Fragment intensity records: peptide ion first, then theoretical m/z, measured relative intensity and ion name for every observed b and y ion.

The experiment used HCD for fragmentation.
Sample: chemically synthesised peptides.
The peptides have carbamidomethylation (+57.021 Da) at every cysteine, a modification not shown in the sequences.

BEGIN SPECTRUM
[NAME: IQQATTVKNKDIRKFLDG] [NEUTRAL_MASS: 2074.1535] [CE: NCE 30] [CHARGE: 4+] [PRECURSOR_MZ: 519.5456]
191.07(7) y2, 242.15(21) b2, 304.15(2) y3, 370.21(3) b3, 424.75(100) y7++
482.27(2) y8++, 545.65(3) y14+++, 546.31(3) y9++, 569.32(9) y15+++, 591.34(2) b15+++
603.34(7) y10++, 612.01(26) y16+++, 614.34(12) b11++, 643.34(15) b6, 654.70(14) y17+++
667.38(10) y11++, 716.92(5) y12++, 735.41(2) y6, 767.44(7) y13++, 817.96(8) y14++
848.50(2) y7, 853.48(11) y15++
END SPECTRUM

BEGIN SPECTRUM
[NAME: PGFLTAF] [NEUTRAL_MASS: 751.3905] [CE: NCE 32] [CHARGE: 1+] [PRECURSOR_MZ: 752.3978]
155.08(30) b2, 166.09(13) y1, 237.12(5) y2, 302.15(100) b3, 415.23(29) b4
516.28(12) b5, 587.32(13) b6
END SPECTRUM

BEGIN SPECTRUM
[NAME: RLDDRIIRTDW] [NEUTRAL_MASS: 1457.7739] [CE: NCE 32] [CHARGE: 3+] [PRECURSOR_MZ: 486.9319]
205.10(8) y1, 270.19(3) b2, 320.12(3) y2, 328.68(10) b5++, 385.22(89) b3
441.76(3) b7++, 480.27(31) y7++, 500.25(16) b4, 537.79(100) y8++, 577.27(3) y4
595.30(3) y9++, 627.85(2) b10++, 651.84(7) y10++, 690.36(10) y5, 803.44(10) y6
END SPECTRUM

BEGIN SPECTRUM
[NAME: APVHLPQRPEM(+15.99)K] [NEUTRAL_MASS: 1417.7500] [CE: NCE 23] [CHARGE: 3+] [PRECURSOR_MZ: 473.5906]
147.11(4) y1, 169.10(30) b2, 268.17(15) b3, 294.15(15) y2, 405.22(13) b4
451.23(38) y7++, 507.77(36) y8++, 518.31(11) b5, 563.31(32) b10++, 576.30(100) y9++
625.84(85) y10++, 636.83(13) b11++, 674.36(26) y11++, 901.46(26) y7, 1014.54(2) y8
END SPECTRUM

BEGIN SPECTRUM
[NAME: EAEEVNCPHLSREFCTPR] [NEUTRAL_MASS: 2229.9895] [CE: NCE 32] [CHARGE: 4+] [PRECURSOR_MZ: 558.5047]
201.09(9) b2, 272.17(1) y2, 330.13(2) b3, 434.88(11) y10+++, 467.23(16) y11+++
483.23(2) y7++, 520.58(16) y12+++, 526.75(15) y8++, 533.25(2) y4, 558.59(32) y13+++
583.29(19) y9++, 591.62(20) y14+++, 634.63(5) y15+++, 651.82(13) y10++, 677.64(1) y16+++
680.32(2) y5, 700.35(100) y11++, 780.36(19) y12++, 809.36(2) y6, 837.39(27) y13++
886.92(6) y14++, 951.44(2) y15++
END SPECTRUM

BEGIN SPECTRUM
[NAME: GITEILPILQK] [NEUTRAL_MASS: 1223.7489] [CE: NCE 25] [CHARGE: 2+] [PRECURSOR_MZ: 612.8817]
147.11(5) y1, 171.11(19) b2, 272.16(17) b3, 275.17(6) y2, 299.70(1) y5++
388.26(10) y3, 401.20(24) b4, 412.78(2) y7++, 477.31(2) y8++, 501.34(2) y4
514.29(27) b5, 527.83(30) y9++, 598.39(100) y5, 627.37(14) b6, 711.48(88) y6
724.42(1) b7, 824.56(68) y7, 837.51(3) b8, 950.59(2) b9, 953.60(32) y8
1054.65(33) y9, 1078.65(2) b10
END SPECTRUM

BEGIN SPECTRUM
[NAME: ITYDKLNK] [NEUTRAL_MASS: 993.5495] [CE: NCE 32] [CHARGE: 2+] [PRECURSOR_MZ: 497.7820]
147.11(8) y1, 215.14(37) b2, 261.16(17) y2, 374.24(16) y3, 390.72(22) y6++
441.24(48) y7++, 502.33(23) y4, 617.36(42) y5, 621.32(22) b5, 734.41(5) b6
780.43(100) y6, 881.47(99) y7
END SPECTRUM

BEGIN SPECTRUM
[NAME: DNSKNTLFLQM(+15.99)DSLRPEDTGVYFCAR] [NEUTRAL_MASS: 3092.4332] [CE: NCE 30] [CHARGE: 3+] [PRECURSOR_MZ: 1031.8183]
175.12(33) y1, 230.08(44) b2, 317.11(22) b3, 559.25(33) b5, 660.29(22) b6
735.84(11) y12++, 773.38(22) b7, 835.90(100) y14++, 893.41(22) y15++, 966.93(11) y16++
973.46(89) y8, 1030.96(22) y17++, 1087.50(33) y18++, 1088.48(78) y9, 1161.04(44) y19++
1217.58(22) y20++, 1268.10(11) y21++, 1314.58(33) y11, 1325.13(33) y22++
END SPECTRUM

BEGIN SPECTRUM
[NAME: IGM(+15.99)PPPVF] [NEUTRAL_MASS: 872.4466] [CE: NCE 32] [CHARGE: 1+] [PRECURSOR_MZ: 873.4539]
171.11(1) b2, 265.15(1) y2, 318.15(4) b3, 362.21(12) y3, 415.20(3) b4
459.26(57) y4, 512.25(3) b5, 556.31(100) y5, 703.35(2) y6, 708.37(2) b7
END SPECTRUM

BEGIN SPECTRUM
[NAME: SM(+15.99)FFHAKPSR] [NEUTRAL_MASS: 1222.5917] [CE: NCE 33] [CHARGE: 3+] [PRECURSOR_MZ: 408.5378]
175.12(18) y1, 180.11(7) y3++, 235.07(9) b2, 244.15(1) y4++, 262.15(6) y2
279.67(2) y5++, 348.20(79) y6++, 359.20(100) y3, 382.14(3) b3, 421.74(24) y7++
433.20(7) b7++, 487.30(34) y4, 495.27(30) y8++, 558.34(64) y5, 568.79(3) y9++
695.39(24) y6, 842.46(4) y7
END SPECTRUM

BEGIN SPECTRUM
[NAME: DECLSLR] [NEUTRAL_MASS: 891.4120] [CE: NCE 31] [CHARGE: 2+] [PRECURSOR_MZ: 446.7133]
175.12(18) y1, 245.08(20) b2, 288.20(9) y2, 324.68(11) y5++, 375.24(61) y3
405.11(11) b3, 488.32(58) y4, 648.35(100) y5, 777.39(2) y6
END SPECTRUM

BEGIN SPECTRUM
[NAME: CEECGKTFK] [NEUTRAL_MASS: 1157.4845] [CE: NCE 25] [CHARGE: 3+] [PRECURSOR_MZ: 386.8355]
147.11(84) y1, 290.08(57) b2, 290.68(33) y5++, 294.18(18) y2, 370.69(100) y6++
395.23(41) y3, 419.12(18) b3, 435.21(90) y7++, 499.73(98) y8++, 506.70(18) b8++
580.35(27) y5, 740.38(18) y6
END SPECTRUM

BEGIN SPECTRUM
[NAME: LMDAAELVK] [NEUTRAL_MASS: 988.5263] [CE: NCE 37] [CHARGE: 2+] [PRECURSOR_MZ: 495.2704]
147.11(44) y1, 245.13(21) b2, 246.18(59) y2, 359.27(57) y3, 360.16(17) b3
431.20(2) b4, 488.31(25) y4, 502.23(2) b5, 559.34(23) y5, 630.38(36) y6
631.28(14) b6, 745.41(100) y7, 876.45(35) y8
END SPECTRUM